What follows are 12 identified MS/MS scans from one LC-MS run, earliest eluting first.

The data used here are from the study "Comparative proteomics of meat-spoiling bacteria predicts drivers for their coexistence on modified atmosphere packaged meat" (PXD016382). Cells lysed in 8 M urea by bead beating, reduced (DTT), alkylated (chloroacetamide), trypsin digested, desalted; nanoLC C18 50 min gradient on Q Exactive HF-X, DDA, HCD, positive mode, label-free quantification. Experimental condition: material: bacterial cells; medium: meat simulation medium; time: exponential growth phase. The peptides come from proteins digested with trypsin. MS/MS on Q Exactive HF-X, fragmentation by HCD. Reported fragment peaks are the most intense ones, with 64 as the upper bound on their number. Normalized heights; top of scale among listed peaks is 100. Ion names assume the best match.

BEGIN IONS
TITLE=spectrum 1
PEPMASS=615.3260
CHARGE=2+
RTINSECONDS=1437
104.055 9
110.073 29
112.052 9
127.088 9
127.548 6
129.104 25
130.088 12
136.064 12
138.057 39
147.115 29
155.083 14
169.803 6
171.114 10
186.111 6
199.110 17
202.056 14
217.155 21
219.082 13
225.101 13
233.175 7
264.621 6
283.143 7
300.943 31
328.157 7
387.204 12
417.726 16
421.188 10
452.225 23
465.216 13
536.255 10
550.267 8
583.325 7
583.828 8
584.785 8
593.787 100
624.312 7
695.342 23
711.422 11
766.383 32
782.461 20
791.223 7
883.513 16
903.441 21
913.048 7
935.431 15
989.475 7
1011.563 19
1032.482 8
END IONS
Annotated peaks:
147.12,y1+
711.42,y7+
782.46,y8+
883.51,y9+
1011.56,y10+
219.08,b2+
129.10,y1-H2O+
130.09,y1-NH3+
155.08,b2-CH4SO+
283.14,b3-CH4SO+
583.33,p-CH4SO++
104.06,imm M
110.07,imm H
583.83,p-CH4SO++ isotope
Call: AM[Oxidation]QTAATHLAAK
Assignment confidence: good, 90%
Next best: none in contention

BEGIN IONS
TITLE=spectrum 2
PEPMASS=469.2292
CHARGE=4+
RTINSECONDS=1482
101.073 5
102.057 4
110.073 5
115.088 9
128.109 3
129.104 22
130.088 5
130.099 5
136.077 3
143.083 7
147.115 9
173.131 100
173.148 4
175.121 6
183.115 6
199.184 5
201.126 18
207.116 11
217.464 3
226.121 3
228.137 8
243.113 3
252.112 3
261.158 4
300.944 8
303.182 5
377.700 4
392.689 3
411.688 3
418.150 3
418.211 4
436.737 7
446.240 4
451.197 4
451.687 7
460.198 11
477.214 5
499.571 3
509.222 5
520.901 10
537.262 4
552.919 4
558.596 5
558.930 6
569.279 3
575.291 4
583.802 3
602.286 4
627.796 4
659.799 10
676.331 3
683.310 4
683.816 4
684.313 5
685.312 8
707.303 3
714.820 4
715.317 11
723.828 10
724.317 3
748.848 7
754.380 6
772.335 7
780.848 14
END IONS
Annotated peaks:
147.12,y1+
261.16,y2+
446.24,y4+
575.29,y5+
602.29,y10++
659.80,y11++
723.83,y12++
780.85,y13++
520.90,y13+++
558.60,y14+++
201.13,b2+
129.10,y1-H2O+
130.09,y1-NH3+
627.80,y11-CH4SO++
715.32,y12-NH3++
748.85,y13-CH4SO++
772.34,y13-NH3++
183.12,b2-H2O+
173.13,a2+
228.14,internal IN
243.11,internal NQ
101.07,imm Q
102.06,imm E
110.07,imm H
558.93,y14+++ isotope
Call: SLINQDDKTM[Oxidation]HENANK
Assignment confidence: firm, 99%
Next best: none in contention

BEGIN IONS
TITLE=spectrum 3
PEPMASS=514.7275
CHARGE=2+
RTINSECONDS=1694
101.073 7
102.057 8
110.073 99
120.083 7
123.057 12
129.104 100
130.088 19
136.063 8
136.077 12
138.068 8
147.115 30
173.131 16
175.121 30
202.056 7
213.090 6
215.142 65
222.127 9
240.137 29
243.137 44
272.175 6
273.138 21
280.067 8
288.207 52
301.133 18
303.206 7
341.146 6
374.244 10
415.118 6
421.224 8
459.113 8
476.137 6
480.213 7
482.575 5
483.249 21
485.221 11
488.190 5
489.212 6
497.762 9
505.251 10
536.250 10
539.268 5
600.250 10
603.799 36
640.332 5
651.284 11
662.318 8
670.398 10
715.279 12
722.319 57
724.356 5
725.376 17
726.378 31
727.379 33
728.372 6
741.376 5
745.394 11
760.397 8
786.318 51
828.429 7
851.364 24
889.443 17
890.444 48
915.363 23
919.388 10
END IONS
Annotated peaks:
175.12,y1+
485.22,y3+
600.25,y4+
715.28,y5+
786.32,y6+
915.36,y7+
243.14,b2+
421.22,y3-CH4SO+
536.25,y4-CH4SO+
651.28,y5-CH4SO+
722.32,y6-CH4SO+
851.36,y7-CH4SO+
215.14,a2+
102.06,imm E
136.08,imm Y
Call: IEADDYM[Oxidation]R
Assignment confidence: firm, 99%
Next best: none in contention

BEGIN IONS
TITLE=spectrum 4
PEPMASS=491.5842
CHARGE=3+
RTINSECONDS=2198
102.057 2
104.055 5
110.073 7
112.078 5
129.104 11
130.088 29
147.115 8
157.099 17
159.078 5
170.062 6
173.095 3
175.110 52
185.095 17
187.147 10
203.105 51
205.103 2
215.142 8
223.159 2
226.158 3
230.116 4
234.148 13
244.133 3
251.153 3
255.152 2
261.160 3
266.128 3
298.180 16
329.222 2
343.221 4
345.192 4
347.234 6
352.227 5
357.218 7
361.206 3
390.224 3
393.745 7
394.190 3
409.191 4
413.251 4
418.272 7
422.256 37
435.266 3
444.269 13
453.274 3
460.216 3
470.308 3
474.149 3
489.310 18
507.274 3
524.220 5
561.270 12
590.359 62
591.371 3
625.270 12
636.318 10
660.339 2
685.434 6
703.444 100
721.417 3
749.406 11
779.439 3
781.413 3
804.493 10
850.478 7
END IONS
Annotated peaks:
409.19,y3+
205.10,y3++
524.22,y4+
625.27,y5+
266.13,b3+
394.19,b4+
507.27,b5+
636.32,b6+
749.41,b7+
345.19,y3-CH4SO+
561.27,y5-CH4SO+
660.34,y6-CH4SO+
102.06,imm E
104.06,imm M
110.07,imm H
Call: GAHQLELVTDSM[Oxidation]R
Assignment confidence: good, 90%
Next best: none in contention

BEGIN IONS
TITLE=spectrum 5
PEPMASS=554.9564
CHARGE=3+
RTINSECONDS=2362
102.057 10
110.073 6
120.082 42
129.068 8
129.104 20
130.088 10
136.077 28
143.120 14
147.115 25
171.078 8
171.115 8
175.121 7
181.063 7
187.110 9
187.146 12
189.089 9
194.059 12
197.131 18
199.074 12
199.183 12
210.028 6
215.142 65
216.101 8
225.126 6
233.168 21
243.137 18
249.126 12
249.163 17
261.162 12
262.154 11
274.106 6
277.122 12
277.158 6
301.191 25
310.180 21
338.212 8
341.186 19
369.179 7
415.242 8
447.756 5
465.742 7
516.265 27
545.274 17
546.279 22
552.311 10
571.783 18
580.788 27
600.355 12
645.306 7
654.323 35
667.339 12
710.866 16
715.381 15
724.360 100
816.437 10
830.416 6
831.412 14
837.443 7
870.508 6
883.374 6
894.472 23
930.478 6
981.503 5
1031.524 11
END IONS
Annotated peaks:
147.12,y1+
301.19,y3+
600.36,y6+
715.38,y7+
816.44,y8+
930.48,y9+
465.74,y9++
1031.52,y10+
516.27,y10++
580.79,y11++
654.32,y12++
710.87,y13++
243.14,b2+
129.10,y1-H2O+
130.09,y1-NH3+
187.11,y2-NH3+
571.78,y11-H2O++
225.13,b2-H2O+
338.21,b3-H2O+
102.06,a1+
215.14,a2+
216.10,internal TN
233.17,internal LF-CO
249.13,internal FE-CO
261.16,internal LF
277.12,internal FE
120.08,imm F
Call: EILFETNTDGKNPGK
Assignment confidence: firm, 99%
Next best: none in contention
Probable co-eluting peptide: ESGLGDEIYK, charge 2, m/z 555.78; its peaks: b3+ 274.11, y2+ 310.18, y4+ 552.31, y5+ 667.34, y6+ 724.36, y7+ 837.44, y8+ 894.47, y9+ 981.50

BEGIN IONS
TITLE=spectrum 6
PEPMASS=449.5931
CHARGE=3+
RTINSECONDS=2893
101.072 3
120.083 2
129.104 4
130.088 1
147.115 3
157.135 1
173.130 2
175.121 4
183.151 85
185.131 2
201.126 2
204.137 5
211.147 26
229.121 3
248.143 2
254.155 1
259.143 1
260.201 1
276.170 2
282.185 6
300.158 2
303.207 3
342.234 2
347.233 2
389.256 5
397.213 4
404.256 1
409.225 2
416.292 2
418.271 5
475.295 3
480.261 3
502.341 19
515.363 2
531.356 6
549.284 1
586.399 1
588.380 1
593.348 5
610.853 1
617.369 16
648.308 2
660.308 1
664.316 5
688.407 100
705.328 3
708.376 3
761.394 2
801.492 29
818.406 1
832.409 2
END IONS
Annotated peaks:
147.12,y1+
204.14,y2+
303.21,y3+
416.29,y4+
515.36,y5+
586.40,y6+
342.23,y7++
549.28,b4+
664.32,b5+
832.41,b7+
129.10,y1-H2O+
130.09,y1-NH3+
Call: KWYADPAVLVGK
Assignment confidence: good, 90%
Next best: none in contention

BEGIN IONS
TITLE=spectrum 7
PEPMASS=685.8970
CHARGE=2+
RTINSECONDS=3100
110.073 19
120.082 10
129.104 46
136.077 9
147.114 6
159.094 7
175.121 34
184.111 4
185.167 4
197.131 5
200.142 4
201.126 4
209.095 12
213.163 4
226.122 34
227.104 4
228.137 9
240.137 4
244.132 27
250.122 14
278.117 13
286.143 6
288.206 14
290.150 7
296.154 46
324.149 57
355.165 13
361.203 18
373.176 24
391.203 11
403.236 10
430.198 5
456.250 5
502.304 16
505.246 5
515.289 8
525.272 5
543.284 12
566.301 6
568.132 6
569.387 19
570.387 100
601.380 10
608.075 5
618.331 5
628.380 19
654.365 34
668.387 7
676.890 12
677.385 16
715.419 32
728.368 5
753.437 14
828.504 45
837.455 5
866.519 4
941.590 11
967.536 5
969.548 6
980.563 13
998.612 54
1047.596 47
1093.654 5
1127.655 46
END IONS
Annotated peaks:
175.12,y1+
290.15,y2+
403.24,y3+
502.30,y4+
601.38,y5+
715.42,y6+
828.50,y7+
941.59,y8+
998.61,y9+
1127.66,y10+
628.38,y11++
244.13,b2+
373.18,b3+
430.20,b4+
543.28,b5+
226.12,b2-H2O+
227.10,b2-NH3+
355.17,b3-H2O+
525.27,b5-H2O+
515.29,a5+
676.89,p-H2O++
677.39,p-NH3++
Call: DKEGLLNVVIDR
Assignment confidence: firm, 99%
Next best: none in contention

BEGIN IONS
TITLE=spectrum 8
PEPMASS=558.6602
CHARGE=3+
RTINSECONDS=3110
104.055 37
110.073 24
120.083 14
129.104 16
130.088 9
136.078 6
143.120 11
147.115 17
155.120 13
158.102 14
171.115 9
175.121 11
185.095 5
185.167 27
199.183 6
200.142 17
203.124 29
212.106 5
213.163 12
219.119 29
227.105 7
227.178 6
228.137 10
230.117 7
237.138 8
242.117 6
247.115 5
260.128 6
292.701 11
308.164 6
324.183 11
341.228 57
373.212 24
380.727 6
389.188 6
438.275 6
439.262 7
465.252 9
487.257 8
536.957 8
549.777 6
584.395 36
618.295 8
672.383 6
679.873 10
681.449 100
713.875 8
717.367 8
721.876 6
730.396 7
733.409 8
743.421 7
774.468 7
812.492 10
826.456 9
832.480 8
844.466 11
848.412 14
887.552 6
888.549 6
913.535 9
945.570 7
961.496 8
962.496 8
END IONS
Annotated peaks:
175.12,y1+
584.40,y5+
292.70,y5++
681.45,y6+
341.23,y6++
812.49,y7+
913.54,y8+
230.12,b2+
200.14,y3-NH3++
212.11,b2-H2O+
438.28,b4-H2O+
439.26,b4-NH3+
672.38,b6-H2O+
743.42,b7-H2O+
844.47,b8-H2O+
199.18,internal LL-CO
227.18,internal LL
242.12,internal SAT-H2O
260.13,internal SAT
104.06,imm M
120.08,imm F
Call: QTLLFSATMPPAIKR
Assignment confidence: good, 90%
Next best: none in contention

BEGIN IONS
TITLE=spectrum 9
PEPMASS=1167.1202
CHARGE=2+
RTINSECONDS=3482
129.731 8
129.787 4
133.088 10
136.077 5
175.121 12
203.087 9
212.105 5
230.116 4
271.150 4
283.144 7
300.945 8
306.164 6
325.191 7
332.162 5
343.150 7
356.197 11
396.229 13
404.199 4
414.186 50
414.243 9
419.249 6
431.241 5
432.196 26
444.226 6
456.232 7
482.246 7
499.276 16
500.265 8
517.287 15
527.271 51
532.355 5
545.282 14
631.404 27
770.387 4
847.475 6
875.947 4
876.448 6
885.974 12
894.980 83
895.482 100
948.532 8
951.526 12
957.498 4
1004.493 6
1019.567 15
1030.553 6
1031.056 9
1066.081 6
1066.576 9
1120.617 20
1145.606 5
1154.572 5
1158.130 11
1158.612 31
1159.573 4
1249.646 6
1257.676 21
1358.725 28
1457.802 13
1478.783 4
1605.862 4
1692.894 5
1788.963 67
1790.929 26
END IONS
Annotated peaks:
175.12,y1+
306.16,y2+
419.25,y3+
631.40,y5+
847.48,y7+
948.53,y8+
1019.57,y9+
1120.62,y10+
1257.68,y11+
1358.73,y12+
1457.80,y13+
1788.96,y16+
894.98,y16++
951.53,y17++
1030.55,y19++
1066.08,y20++
203.09,b2+
432.20,b5+
545.28,b6+
876.45,b9+
885.97,y16-H2O++
414.19,b5-H2O+
527.27,b6-H2O+
957.50,b10-H2O+
404.20,a5+
517.29,a6+
1158.61,p-NH3++
212.11,internal AGT-H2O
230.12,internal AGT
895.48,y16++ isotope
1031.06,y19++ isotope
1066.58,y20++ isotope
Call: AMAGTIPSFVTHTATTDVLIMR
Assignment confidence: firm, 99%
Next best: none in contention

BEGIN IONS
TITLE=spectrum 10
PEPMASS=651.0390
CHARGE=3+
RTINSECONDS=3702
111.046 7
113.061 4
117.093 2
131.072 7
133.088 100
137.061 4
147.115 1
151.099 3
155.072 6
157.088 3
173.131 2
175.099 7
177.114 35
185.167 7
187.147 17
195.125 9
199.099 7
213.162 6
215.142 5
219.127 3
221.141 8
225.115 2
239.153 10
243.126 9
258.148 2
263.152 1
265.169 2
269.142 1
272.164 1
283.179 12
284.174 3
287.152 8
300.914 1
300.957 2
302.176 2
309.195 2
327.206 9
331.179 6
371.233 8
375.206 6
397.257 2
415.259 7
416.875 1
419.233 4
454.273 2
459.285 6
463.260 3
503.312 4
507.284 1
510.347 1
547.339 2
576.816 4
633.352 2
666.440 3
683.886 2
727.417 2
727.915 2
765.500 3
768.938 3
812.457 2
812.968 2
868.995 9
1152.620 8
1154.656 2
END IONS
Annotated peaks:
1152.62,y9+
576.82,y9++
633.35,y10++
683.89,y11++
768.94,y13++
869.00,y15++
215.14,b2+
302.18,b3+
415.26,b4+
397.26,b4-H2O+
454.27,b5-H2O+
187.15,a2+
Call: TLSLGLTIPDKFYDLVR
Assignment confidence: good, 90%
Next best: none in contention

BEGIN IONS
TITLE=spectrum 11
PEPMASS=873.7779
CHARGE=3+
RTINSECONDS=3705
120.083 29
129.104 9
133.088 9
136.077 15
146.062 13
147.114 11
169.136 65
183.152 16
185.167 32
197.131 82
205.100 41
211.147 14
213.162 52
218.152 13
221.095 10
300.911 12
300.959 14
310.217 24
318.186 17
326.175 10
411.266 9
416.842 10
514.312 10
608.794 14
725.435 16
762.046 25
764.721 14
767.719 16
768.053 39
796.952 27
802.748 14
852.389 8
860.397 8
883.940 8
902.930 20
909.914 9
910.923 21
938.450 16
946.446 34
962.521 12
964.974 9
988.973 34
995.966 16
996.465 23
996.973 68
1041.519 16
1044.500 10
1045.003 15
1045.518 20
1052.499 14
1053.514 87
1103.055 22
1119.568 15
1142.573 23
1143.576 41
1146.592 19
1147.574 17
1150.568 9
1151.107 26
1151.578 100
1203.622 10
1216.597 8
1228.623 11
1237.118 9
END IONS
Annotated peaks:
1216.60,y10+
608.79,y10++
860.40,y14++
910.92,y15++
946.45,y16++
996.97,y17++
1053.51,y18++
1103.06,y19++
1151.58,y20++
768.05,y20+++
205.10,b2+
318.19,b3+
514.31,b5+
964.97,y17-CH4SO++
1044.50,y18-H2O++
1045.00,y18-NH3++
1142.57,y20-H2O++
310.22,internal LPV
411.27,internal PVIT
120.08,imm F
Call: FGLPVITATQM[Oxidation]LDSMEENPRPTR
Assignment confidence: good, 90%
Next best: none in contention

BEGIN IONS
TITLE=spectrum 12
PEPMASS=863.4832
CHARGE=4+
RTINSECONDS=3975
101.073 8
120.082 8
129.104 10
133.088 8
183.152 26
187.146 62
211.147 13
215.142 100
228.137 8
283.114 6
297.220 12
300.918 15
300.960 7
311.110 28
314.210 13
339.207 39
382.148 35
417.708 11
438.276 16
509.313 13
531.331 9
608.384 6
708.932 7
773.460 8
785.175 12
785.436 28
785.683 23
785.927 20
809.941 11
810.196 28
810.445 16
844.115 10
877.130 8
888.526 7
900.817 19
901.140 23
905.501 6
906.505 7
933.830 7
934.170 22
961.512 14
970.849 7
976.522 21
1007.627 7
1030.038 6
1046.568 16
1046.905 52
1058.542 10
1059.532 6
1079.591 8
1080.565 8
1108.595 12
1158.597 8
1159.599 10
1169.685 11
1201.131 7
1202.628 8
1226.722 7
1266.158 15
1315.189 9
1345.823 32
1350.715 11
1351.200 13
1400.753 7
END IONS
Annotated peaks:
531.33,y5+
773.46,y7+
961.51,y17++
1030.04,y18++
1058.54,y19++
1201.13,y22++
844.12,y23+++
1315.19,y24++
877.13,y24+++
1350.72,y25++
900.82,y25+++
933.83,y26+++
976.52,y27+++
1046.57,y29+++
785.18,y29++++
1079.59,y30+++
809.94,y30++++
215.14,b2+
314.21,b3+
1202.63,b23-NH3++
187.15,a2+
339.21,internal PIQ
438.28,internal VPIQ
509.31,internal PIQVA
608.38,internal PIQVAV
101.07,imm Q
120.08,imm F
810.20,y30++++ isotope
810.45,y30++++ 2nd isotope
1046.91,y29+++ isotope
Call: TIVPIQVAVESVVGHPQFVSFDAEKLEGSLVR
Assignment confidence: good, 90%
Next best: none in contention